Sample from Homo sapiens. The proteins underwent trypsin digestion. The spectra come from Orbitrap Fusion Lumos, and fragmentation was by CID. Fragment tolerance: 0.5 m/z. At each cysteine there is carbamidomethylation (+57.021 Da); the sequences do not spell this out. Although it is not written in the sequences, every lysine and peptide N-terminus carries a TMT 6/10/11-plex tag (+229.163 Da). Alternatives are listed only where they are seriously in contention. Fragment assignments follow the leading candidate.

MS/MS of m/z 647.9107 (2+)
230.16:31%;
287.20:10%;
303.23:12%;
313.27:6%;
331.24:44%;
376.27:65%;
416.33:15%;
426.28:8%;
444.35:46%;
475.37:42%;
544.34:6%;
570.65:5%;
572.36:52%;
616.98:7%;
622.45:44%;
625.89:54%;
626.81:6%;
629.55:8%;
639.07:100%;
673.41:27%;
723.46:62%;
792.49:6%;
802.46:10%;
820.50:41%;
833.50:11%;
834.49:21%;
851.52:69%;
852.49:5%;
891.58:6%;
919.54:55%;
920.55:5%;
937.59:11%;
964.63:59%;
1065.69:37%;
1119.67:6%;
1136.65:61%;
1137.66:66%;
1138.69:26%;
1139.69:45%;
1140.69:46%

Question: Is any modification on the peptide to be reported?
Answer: Nope.

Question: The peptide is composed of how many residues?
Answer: Peptide length = 7 residues.

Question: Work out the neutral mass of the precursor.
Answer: Take the m/z, subtract 1.00728, multiply what remains by 2, and you get 1293.807 Da.

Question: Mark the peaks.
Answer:
| m/z | ion |
|---|---|
| 303.23 | a1 |
| 331.24 | b1 |
| 376.27 | y1 |
| 416.33 | a2 |
| 426.28 | b2-H2O |
| 444.35 | b2 |
| 475.37 | y2 |
| 544.34 | a3 |
| 572.36 | b3 |
| 622.45 | y3 |
| 639.07 | p-H2O^2 |
| 673.41 | b4 |
| 723.46 | y4 |
| 792.49 | a5 |
| 802.46 | b5-H2O |
| 820.50 | b5 |
| 833.50 | y5-H2O |
| 834.49 | y5-NH3 |
| 851.52 | y5 |
| 852.49 | y5 M+1 |
| 891.58 | a6 |
| 919.54 | b6 |
| 920.55 | b6 M+1 |
| 964.63 | y6 |

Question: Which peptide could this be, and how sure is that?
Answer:
1. TIQTFVK (prob. 0.99)